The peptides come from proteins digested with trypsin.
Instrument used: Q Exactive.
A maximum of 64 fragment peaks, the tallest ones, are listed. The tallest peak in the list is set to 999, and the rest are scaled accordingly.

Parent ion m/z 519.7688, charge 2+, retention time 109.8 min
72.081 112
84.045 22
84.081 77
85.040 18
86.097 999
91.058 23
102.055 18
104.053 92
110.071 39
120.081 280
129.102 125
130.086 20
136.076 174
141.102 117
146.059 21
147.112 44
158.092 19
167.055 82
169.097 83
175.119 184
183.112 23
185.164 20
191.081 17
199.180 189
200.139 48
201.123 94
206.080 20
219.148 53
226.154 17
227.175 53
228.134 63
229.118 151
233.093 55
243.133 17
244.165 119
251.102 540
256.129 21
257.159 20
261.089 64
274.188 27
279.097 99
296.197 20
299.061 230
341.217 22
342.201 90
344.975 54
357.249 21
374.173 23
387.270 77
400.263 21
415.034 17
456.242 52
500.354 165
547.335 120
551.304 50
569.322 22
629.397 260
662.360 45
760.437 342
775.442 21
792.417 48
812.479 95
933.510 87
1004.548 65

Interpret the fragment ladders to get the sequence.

The precursor appears at m/z 519.7688 with charge 2+; its neutral mass is 1037.523 Da.

y ions in order from the C-terminus, measured from water plus a proton (19.018):
y1 175.119: +156.101 = R
y2 274.188: +99.069 = V
y3 387.270: +113.082 = L/I
y4 500.354: +113.084 = L/I
y5 629.397: +129.043 = E
y6 760.437: +131.040 = M
The last y ion falls 278.09 short of MH+, which corresponds to tentatively D + Y, or F + M, or M + M(+15.99), order unknown

That gives <gap 278.09>MELLVR; these steps do not settle the rest. Any L could be I.

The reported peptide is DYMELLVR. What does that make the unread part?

- DY: calculated 278.090, observed 278.09
Peptide mass: 1037.522 Da (calculated).

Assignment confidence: 0.99
Annotation: imm L/I at 86.097, a2 at 251.102, y6 at 760.437, y5 at 629.397, internal-LL-CO at 199.180, y1 at 175.119, imm Y at 136.076, y4 at 500.354, imm V at 72.081, b2 at 279.097, imm M at 104.053, y3 at 387.270, b2-H2O at 261.089, internal-LL at 227.175, y2 at 274.188, internal-MEL at 374.173, imm E-H2O at 84.045, y2-NH3 at 257.159, y1-NH3 at 158.092, imm E at 102.055, internal-EL at 243.133